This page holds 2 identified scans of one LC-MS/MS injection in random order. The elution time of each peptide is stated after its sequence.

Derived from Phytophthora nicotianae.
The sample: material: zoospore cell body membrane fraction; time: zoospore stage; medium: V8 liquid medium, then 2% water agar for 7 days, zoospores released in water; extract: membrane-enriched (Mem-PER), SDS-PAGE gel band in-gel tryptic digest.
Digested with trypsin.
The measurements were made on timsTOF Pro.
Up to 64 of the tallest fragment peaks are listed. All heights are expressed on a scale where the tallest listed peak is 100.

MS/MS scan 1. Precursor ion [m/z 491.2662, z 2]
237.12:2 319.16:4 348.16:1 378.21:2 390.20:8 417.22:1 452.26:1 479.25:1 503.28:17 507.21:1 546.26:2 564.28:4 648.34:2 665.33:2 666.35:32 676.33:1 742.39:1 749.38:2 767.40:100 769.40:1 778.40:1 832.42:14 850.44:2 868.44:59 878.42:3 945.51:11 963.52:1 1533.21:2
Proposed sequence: ITTYLADGK
Est. probability: 0.99
Explained peaks: 319.16 (y3 +DGK) | 390.20 (y4 +A) | 503.28 (y5 +L) | 666.35 (y6 +Y) | 767.40 (y7 +T) | 868.44 (y8 +T) | 479.25 (b4) | 778.40 (b7 +LAD) | 648.34 (y6-H2O) | 749.38 (y7-H2O) | 850.44 (y8-H2O)
RT (min): 14.5

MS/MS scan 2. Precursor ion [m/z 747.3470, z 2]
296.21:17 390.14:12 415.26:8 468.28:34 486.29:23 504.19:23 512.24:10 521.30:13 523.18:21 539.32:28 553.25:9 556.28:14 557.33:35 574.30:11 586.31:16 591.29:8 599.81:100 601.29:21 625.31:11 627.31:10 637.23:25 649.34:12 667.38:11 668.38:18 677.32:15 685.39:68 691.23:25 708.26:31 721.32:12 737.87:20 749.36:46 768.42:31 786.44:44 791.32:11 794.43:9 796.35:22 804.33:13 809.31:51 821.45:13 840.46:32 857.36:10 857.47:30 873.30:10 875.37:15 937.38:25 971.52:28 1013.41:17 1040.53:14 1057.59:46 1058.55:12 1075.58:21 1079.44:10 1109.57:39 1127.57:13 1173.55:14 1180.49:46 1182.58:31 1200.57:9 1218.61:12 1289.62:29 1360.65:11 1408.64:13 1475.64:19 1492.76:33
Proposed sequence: LTVTAAQTANSC(cam)AAD
Est. probability: 0.99
Explained peaks: 523.18 (y5) | 637.23 (y6 +N) | 708.26 (y7 +A) | 809.31 (y8 +T) | 937.38 (y9 +Q) | 1079.44 (y11 +AA) | 1180.49 (y12 +T) | 415.26 (b4) | 486.29 (b5 +A) | 557.33 (b6 +A) | 685.39 (b7 +Q) | 786.44 (b8 +T) | 857.47 (b9 +A) | 971.52 (b10 +N) | 1058.55 (b11 +S) | 1289.62 (b13 +C(cam)A) | 1360.65 (b14 +A) | 691.23 (y7-NH3) | 468.28 (b5-H2O) | 539.32 (b6-H2O) | 667.38 (b7-H2O) | 768.42 (b8-H2O) | 1040.53 (b11-H2O) | 1200.57 (b12-H2O) | 390.14 (int. SC(cam)AA)
RT (min): 17.8